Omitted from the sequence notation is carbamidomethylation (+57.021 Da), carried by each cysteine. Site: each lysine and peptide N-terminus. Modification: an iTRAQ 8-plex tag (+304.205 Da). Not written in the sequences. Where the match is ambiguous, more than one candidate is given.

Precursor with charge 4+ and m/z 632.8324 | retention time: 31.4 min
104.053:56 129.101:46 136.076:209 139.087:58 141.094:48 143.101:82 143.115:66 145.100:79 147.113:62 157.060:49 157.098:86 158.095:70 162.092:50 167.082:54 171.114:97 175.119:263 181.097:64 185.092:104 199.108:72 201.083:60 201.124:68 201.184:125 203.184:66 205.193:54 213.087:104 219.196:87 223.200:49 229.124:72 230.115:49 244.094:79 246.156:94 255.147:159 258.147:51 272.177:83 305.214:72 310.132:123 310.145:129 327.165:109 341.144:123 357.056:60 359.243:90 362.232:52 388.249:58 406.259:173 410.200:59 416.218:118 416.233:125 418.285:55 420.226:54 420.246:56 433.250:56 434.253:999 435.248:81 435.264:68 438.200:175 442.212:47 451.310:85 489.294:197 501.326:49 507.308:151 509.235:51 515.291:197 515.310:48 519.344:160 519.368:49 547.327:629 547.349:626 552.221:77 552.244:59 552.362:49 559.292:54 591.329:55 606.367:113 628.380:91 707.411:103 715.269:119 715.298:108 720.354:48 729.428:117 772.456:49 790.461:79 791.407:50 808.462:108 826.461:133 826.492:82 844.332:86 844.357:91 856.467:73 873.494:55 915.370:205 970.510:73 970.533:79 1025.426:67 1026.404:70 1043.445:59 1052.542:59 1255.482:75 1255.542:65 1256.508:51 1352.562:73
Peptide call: TTVTTTMSSSSGLGSPTIVGSPR, probability 99%
Monoisotopic mass: 2527.3106 Da | Bonds covered: 13 of 22 | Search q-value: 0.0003 | Source protein: MARVEL domain-containing protein (MYADM, A0ABI7YKD4) | Location: 8-30 | Protein's organism: Felis catus | Order not fixed by the main ion series: T6-L13, G14-S15, G20-S21
What each peak is:
175.119,y1
272.177,y2
416.218,y4
515.291,y5
258.147,y5^2
628.380,y6
729.428,y7
826.492,y8
970.533,y10
406.259,b1
507.308,b2
606.367,b3
707.411,b4
808.462,b5
158.095,y1-NH3
255.147,y2-NH3
489.294,b2-H2O
790.461,b5-H2O
104.053,immonium M
305.214,cleaved tag

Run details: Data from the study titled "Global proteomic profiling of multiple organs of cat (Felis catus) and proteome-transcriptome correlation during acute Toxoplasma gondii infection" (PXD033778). Species sampled: Felis catus. Sample details: time: 7 days post-infection. The sample was digested using trypsin. The mass spectrometer was TripleTOF 5600.